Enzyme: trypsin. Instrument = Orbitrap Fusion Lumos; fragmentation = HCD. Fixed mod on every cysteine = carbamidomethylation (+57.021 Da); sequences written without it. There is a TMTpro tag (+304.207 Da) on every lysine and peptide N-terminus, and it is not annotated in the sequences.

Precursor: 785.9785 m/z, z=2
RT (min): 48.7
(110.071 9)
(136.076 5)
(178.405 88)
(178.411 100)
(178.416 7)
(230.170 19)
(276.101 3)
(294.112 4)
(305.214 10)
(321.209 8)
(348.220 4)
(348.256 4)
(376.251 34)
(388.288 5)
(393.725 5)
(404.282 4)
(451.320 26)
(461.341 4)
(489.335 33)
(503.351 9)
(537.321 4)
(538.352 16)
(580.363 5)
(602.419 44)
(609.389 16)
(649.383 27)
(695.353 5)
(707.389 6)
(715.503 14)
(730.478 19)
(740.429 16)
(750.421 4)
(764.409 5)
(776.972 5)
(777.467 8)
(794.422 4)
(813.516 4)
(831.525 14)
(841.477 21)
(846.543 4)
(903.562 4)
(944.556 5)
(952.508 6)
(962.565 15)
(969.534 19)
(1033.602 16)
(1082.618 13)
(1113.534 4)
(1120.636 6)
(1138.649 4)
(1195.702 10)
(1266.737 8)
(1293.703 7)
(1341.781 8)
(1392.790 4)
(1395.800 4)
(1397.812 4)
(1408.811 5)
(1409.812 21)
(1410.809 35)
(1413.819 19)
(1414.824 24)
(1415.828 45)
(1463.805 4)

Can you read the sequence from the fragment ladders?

Neutral mass 1569.942 Da (precursor m/z 785.9785, 2+).

The y series is read from the C-terminus and starts from water plus a proton (19.018):
y1 451.320: +432.302 = K(+304.21)
y2 538.352: +87.032 = S
y3 609.389: +71.037 = A
y4 740.429: +131.040 = M
y5 841.477: +101.048 = T
y6 969.534: +128.057 = Q
y7 1082.618: +113.084 = L/I
y8 1195.702: +113.084 = L/I
Subtract the last y ion from the whole peptide (MH+): 375.25 = A with the terminal +304.21

b series, reading in from the N-terminus, initial value a proton (1.007):
b1 376.251: +375.244 = A with the terminal +304.21
b2 489.335: +113.084 = L/I
b3 602.419: +113.084 = L/I
b4 730.478: +128.059 = Q
b5 831.525: +101.047 = T
b6 962.565: +131.040 = M
b7 1033.602: +71.037 = A
b8 1120.636: +87.034 = S
(MH+ - H2O) less the final b ion: 432.30 = K(+304.21)

The peptide ALLQTMASK is the match, with a theoretical mass of 1569.941 Da. The steps do not tell L from I, so the letters chosen there are not shown by the ladders.

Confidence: very strong
Ion assignments: 305.214: cleaved tag, 348.256: a1, 376.251: b1, 451.320: y1, 461.341: a2, 489.335: b2, 538.352: y2, 602.419: b3, 609.389: y3, 730.478: b4, 740.429: y4, 776.972: p-H2O 2+, 777.467: p-NH3 2+, 813.516: b5-H2O, 831.525: b5, 841.477: y5, 944.556: b6-H2O, 952.508: y6-NH3, 962.565: b6, 969.534: y6, 1033.602: b7, 1082.618: y7, 1120.636: b8, 1195.702: y8